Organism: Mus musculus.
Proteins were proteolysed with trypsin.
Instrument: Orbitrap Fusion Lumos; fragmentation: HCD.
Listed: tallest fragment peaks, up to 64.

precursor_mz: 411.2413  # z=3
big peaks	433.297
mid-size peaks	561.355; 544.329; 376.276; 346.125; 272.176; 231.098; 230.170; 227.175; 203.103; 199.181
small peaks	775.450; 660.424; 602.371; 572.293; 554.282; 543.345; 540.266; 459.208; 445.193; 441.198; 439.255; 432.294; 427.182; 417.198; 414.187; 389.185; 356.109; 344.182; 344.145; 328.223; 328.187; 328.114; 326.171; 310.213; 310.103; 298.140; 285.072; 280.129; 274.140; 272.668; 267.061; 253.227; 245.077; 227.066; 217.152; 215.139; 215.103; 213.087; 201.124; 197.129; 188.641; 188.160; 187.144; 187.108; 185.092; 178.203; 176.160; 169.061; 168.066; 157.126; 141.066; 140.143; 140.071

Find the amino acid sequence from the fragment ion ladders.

The precursor is at m/z 411.2413, its charge is 3+, and its neutral mass is 1230.702 Da.

y series, read from the C-terminus, starting from water plus a proton (19.018):
y1 376.276: +357.258 = K(+229.16)
y2 433.297: +57.021 = G
y3 561.355: +128.058 = Q
y4 660.424: +99.069 = V
y5 775.450: +115.026 = D
The whole peptide (MH+) lies 456.26 above the last y ion, matching a stretch of undetermined residues

b series from the N-terminal end, starting value H+ (1.007):
b2 227.175: +226.168 = possibly L/I + L/I
b3 328.223: +101.048 = T
b5 572.293: +244.070 = a gap that could be D + E, or M(+15.99) + P

Given the precursor mass, the b ion at 328.223 and the y ion at 775.450 break bonds that are 129.04 apart: E

What the steps support is {226.168}TEDVQGK(tmt); they leave the rest open.

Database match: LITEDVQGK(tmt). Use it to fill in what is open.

- LI: calculated 226.168, observed 226.168
The whole peptide comes to 1230.702 Da, against 1230.702 measured.

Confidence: firm, 99%
Annotation: int. DV-CO 187.108, int. IT-CO 187.144, y1++ 188.641, int. IT-H2O 197.129, a2 199.181, int. TE-CO 203.103, int. TE-H2O 213.087, int. DV 215.103, int. IT 215.139, y2++ 217.152, int. ED-H2O 227.066, b2 227.175, cleaved tag 230.170, int. TE 231.098, int. ED 245.077, y3-NH3++ 272.668, b3-H2O 310.213, int. ITE-H2O 326.171, int. TED-H2O 328.114, b3 328.223, int. EDV 344.145, int. ITE 344.182, int. TED 346.125, y1 376.276, y2 433.297, b4-H2O 439.255, int. TEDV 445.193, int. ITED 459.208, y3-H2O 543.345, y3-NH3 544.329, b5-H2O 554.282, y3 561.355, b5 572.293, y4 660.424, y5 775.450